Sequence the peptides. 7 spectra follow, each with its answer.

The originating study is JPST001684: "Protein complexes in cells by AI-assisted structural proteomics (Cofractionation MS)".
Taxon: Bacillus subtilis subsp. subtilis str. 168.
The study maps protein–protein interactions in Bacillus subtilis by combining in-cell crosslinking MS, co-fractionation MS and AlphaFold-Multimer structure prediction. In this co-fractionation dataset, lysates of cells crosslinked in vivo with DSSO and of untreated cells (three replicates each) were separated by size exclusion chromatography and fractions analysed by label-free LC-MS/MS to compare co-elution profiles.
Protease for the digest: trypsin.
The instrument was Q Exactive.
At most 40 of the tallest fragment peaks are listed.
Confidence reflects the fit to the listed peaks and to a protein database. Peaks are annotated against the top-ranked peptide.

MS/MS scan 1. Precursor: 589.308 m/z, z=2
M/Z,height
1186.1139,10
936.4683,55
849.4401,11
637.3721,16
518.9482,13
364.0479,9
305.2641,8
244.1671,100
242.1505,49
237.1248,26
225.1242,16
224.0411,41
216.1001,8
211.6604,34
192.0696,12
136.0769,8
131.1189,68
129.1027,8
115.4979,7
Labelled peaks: 244.1671 y2 +PK, 849.4401 y7, 936.4683 y8 +S, 242.1505 b2 +LQ, 129.1027 y1-H2O, 225.1242 b2-NH3, 216.1001 QS internal, 136.0769 imm. Y
Top hit: LQSYIDDVPK (probable)
Share of listed intensity explained: 51%

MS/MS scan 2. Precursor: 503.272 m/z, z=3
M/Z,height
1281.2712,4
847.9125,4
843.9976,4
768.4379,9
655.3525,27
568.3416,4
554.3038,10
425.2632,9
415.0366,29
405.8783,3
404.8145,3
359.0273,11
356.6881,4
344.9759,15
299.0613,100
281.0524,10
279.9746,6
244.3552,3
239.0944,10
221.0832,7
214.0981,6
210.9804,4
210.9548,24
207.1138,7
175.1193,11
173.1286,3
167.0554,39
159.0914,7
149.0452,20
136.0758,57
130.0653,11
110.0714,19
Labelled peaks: 175.1193 y1 +R, 425.2632 y3 +LH, 554.3038 y4 +E, 655.3525 y5 +T, 768.4379 y6 +I, 110.0714 imm. H, 136.0758 imm. Y
Top hit: YPTHQIITELHR (probable)
Share of listed intensity explained: 29%

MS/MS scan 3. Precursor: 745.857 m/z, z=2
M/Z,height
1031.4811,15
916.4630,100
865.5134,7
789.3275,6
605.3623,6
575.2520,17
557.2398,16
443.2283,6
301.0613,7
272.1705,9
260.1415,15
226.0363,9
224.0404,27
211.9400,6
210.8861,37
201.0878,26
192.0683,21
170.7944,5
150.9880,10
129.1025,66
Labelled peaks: 272.1705 y2 +PR, 443.2283 y4 +GN, 916.4630 y8, 1031.4811 y9 +D, 201.0878 b2 +EA, 575.2520 b5 +MKD, 557.2398 b5-H2O, 260.1415 MK internal
Top hit: EAMKDPQTFGNPR (probable)
Share of listed intensity explained: 50%

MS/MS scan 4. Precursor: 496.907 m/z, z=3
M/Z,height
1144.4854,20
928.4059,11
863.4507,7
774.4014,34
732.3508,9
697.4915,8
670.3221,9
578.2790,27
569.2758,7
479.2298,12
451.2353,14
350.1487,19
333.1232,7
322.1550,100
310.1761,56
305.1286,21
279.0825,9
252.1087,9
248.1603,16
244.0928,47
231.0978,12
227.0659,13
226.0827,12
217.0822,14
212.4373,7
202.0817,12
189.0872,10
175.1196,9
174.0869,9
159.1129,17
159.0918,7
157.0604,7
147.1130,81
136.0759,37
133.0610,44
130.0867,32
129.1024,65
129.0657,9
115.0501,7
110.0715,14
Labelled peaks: 147.1130 y1 +K, 248.1603 y2 +T, 578.2790 y5 +SNE, 774.4014 y7 +PV, 202.0817 b2 +NS, 129.1024 y1-H2O, 130.0867 y1-NH3, 174.0869 a2, 110.0715 imm. H, 136.0759 imm. Y
Top hit: NSVNHYPVSNETK (probable)
Share of listed intensity explained: 38%

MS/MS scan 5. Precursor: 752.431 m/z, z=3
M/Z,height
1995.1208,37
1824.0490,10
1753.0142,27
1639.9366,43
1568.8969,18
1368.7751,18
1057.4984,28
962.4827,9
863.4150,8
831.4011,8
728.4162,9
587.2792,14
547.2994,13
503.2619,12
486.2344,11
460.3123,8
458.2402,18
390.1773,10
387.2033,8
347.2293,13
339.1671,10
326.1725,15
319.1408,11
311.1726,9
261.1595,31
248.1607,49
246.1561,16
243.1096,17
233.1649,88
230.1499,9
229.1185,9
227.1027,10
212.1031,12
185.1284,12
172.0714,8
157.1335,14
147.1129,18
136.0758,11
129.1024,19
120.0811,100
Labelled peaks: 147.1129 y1 +K, 248.1607 y2 +T, 347.2293 y3 +V, 460.3123 y4 +L, 1368.7751 y12, 728.4162 y13++ +S, 1568.8969 y14 +L, 1639.9366 y15 +A, 1753.0142 y16 +L, 1824.0490 y17 +A, 1995.1208 y19 +GN, 261.1595 b2 +LF, 503.2619 b5 +GNA, 129.1024 y1-H2O, 230.1499 y2-H2O, 486.2344 b5-NH3, 233.1649 a2, 157.1335 AL-CO internal, 172.0714 GN internal, 185.1284 AL internal, 243.1096 GNA internal, 319.1408 FGN internal, 390.1773 FGNA internal, 120.0811 imm. F
Top hit: LFGNALALSPGLRENIELVTK (secure)
Share of listed intensity explained: 75%

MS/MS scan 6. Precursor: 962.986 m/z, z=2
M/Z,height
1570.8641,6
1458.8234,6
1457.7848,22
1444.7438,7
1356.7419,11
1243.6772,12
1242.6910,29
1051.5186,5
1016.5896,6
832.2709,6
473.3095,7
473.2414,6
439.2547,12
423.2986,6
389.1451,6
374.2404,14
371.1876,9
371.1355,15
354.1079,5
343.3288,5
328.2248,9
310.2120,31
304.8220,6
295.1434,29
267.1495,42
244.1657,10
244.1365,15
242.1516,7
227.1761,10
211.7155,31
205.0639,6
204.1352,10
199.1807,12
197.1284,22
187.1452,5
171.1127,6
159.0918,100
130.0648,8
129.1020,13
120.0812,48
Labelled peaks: 204.1352 y2 +GK, 374.2404 y4 +GL, 473.3095 y5 +V, 1016.5896 y10, 1242.6910 y12 +PE, 1444.7438 y14 +SD, 295.1434 b2 +FF, 129.1020 y1-H2O, 267.1495 a2, 171.1127 GL internal, 310.2120 LTI-H2O internal, 328.2248 LTI internal, 371.1355 WSD-H2O internal, 389.1451 WSD internal, 120.0812 imm. F, 159.0918 imm. W
Top hit: FFWSDPESELTIVGLGK (probable)
Share of listed intensity explained: 60%

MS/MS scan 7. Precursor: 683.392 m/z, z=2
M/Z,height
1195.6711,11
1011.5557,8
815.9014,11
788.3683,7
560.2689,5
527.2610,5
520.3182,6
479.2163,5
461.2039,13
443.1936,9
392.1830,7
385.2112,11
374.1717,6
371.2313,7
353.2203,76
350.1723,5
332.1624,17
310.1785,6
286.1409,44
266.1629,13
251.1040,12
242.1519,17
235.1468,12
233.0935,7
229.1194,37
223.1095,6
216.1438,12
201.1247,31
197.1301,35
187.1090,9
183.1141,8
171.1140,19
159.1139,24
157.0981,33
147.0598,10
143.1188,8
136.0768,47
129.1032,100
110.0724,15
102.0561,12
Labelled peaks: 310.1785 y2 +YK, 520.3182 y4 +PL, 1011.5557 y8, 1195.6711 y10 +AL, 171.1140 b2 +VA, 242.1519 b3 +A, 129.1032 y1-H2O, 143.1188 a2, 136.0768 imm. Y
Top hit: VAALTDKFPLYK (probable)
Share of listed intensity explained: 31%